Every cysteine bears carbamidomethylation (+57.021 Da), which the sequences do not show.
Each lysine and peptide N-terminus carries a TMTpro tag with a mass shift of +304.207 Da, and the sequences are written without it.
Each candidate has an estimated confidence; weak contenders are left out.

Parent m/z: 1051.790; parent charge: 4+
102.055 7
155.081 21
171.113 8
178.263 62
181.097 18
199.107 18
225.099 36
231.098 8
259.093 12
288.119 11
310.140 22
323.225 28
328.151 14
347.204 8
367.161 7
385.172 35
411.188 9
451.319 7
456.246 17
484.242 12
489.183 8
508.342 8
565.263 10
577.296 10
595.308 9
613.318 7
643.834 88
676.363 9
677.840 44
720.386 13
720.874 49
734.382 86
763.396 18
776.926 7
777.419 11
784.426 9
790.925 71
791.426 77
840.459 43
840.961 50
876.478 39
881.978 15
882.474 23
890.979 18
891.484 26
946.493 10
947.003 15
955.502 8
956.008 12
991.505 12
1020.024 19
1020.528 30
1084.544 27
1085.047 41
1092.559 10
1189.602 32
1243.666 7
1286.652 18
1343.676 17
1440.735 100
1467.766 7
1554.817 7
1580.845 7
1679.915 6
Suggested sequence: SHPSAPWTGQ(deam)IIVTEEEPTEGVIPGPPTDLSVTEATR (95%)
Elemental formula: C179[13C]7H292N44[15N]2O64; Theoretical neutral mass: 4203.1184 Da; Matched intensity: 87%; Bonds covered: 22 of 36; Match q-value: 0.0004; Protein match: Myomesin-1 (Myom1, Q62234); Residues: 595-631; Precursor neutral mass: 4203.131 Da; Order not fixed by the main ion series: S1-A5, P6-G9, P18-V22, T33-E34, A35-R37
Labelled peaks:
102.055 7 imm. E
155.081 21 int PG
171.113 8 int PT-CO
178.263 62 unassigned
181.097 18 int PT-H2O
199.107 18 int PT
225.099 36 unassigned
231.098 8 int TE
259.093 12 int EE
288.119 11 int TGQ(deam)
310.140 22 int EPT-H2O
323.225 28 unassigned
328.151 14 int EPT
347.204 8 y3+
367.161 7 unassigned
385.172 35 int PTEG
411.188 9 int PPTD
451.319 7 unassigned
456.246 17 unassigned
484.242 12 int PTEGV
489.183 8 int TEEE
508.342 8 unassigned
565.263 10 int PGPPTD
577.296 10 y5+
595.308 9 y11++
613.318 7 b9++
643.834 88 y12++
676.363 9 y6+
677.840 44 b10++
720.386 13 unassigned
720.874 49 y14++
734.382 86 b11++
763.396 18 y7+
776.926 7 unassigned
777.419 11 y15++
784.426 9 b5+
790.925 71 b12++
791.426 77 b12++ 13C
840.459 43 b13++
840.961 50 b13++ 13C
876.478 39 y8+
881.978 15 b14-H2O++
882.474 23 b14-NH3++
890.979 18 b14++
891.484 26 b14++ 13C
946.493 10 b15-H2O++
947.003 15 b15-NH3++
955.502 8 b15++
956.008 12 b15++ 13C
991.505 12 y9+
1020.024 19 b16++
1020.528 30 b16++ 13C
1084.544 27 b17++
1085.047 41 b17++ 13C
1092.559 10 y10+
1189.602 32 y11+
1243.666 7 unassigned
1286.652 18 y12+
1343.676 17 y13+
1440.735 100 y14+
1467.766 7 b11+
1554.817 7 unassigned
1580.845 7 b12+
1679.915 6 b13+

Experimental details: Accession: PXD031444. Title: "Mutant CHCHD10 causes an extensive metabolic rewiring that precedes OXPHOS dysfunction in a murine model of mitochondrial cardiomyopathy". In terms of species, the sample is from Mus musculus. The sample: material: heart. Enzymatic digestion was performed using trypsin. Mass spectrometer Orbitrap Fusion Lumos, fragmentation HCD.